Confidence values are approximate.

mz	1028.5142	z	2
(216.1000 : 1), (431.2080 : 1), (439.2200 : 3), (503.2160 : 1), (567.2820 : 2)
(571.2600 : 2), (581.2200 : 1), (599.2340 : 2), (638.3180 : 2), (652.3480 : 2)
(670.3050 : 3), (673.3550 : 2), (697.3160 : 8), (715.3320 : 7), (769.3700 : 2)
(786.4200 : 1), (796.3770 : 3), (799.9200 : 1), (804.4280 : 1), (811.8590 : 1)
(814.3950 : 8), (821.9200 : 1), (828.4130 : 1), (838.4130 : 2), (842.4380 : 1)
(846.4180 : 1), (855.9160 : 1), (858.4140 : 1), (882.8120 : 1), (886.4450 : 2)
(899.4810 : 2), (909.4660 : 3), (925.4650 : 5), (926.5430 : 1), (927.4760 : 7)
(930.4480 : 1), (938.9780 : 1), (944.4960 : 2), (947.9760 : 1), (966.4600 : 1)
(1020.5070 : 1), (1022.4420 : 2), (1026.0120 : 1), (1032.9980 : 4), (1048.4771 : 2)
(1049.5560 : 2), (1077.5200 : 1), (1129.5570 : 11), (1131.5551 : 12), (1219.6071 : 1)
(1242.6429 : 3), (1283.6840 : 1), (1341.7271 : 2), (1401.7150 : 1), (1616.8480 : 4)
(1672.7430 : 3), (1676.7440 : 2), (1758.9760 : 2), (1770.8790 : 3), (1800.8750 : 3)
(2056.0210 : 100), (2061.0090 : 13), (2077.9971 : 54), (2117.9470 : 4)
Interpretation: EGVSENVVIGFSSLAQYEK
ID confidence: confident
Other contenders: none
Precursor mass error: -1.1 ppm
Intensity explained: 57%
Backbone bonds with an ion: 9 of 18
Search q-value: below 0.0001
Residues the ladder does not order: E1-V3, E5-V7, G10-F11, S12-L14, Y17-K19
Peak labels: y3+ (439.2200), y4+ (567.2820), b6-NH3+ (599.2340), y5+ (638.3180), b7-H2O+ (697.3160), b7+ (715.3320), b8-H2O+ (796.3770), b8+ (814.3950), y15++ (842.4380), a9+ (899.4810), b9-H2O+ (909.4660), y8+ (925.4650), b9+ (927.4760), y10+ (1129.5570), b11+ (1131.5551), y11+ (1242.6429), y12+ (1341.7271), b14-NH3+ (1401.7150), y16+ (1770.8790), prec+ (2056.0210)

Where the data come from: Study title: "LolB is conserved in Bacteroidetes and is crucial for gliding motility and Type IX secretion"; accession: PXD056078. Organism: Flavobacterium johnsoniae. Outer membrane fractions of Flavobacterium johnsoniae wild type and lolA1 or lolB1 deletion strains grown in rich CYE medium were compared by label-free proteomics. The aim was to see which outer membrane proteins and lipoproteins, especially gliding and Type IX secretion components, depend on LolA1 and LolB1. Digestion: trypsin. Mass spectrometer: timsTOF Pro.